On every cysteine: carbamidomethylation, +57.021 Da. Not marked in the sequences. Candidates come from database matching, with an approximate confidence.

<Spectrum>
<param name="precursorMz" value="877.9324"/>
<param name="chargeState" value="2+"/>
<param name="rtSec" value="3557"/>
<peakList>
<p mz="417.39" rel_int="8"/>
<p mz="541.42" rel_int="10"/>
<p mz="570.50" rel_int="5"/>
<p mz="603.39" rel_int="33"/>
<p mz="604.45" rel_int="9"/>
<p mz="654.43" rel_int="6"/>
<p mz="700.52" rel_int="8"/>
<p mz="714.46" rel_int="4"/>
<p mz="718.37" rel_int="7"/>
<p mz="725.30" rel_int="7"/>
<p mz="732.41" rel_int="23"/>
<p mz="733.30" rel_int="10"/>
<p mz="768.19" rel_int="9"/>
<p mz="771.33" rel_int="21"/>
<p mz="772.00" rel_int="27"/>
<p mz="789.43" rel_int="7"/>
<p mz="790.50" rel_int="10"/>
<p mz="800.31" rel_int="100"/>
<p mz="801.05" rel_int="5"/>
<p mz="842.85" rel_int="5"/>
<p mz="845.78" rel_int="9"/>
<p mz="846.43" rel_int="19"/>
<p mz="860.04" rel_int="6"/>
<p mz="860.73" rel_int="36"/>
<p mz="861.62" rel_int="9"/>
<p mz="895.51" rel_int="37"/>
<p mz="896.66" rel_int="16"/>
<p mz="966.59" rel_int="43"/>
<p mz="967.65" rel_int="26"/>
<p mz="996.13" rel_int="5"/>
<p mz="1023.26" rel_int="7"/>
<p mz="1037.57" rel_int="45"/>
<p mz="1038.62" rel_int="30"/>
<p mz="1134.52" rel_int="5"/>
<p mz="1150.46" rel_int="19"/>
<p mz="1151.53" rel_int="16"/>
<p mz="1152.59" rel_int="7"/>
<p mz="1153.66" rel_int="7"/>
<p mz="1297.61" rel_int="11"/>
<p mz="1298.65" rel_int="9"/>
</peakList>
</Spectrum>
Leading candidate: GVGPFM(ox)LAAYEWELR
Posterior probability: 99%
Formula: C82H119N19O22S
Monoisotopic mass: 1753.8498 Da
Matched intensity: 68%
Assigned peaks:
  800.31 y13^2
  1037.57 y8
  966.59 y7
  895.51 y6
  603.39 y4
  1038.62 y8 M+1
  967.65 y7 M+1
  732.41 y5
  771.33 y12^2 or b8-18
  896.66 y6 M+1
  1297.61 y10
  733.30 y5 M+1
  604.45 y4 M+1
  1298.65 y10 M+1
  700.52 b7-18
  417.39 y3
  1152.59 b11
  789.43 b8
  718.37 b7
  1134.52 b11-18
  714.46 y5-18

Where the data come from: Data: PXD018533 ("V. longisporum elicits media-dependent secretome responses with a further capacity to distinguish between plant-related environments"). Species sampled: Verticillium longisporum. Sample conditions: strain: Vl43; material: culture supernatant (exoproteome); medium: simulated xylem medium; time: 4 days in test medium after 4 days pre-culture. Peptides were produced with trypsin as the protease. How were the spectra acquired? On LTQ Orbitrap Velos, using CID. Fragment m/z values are accurate only to about 0.5.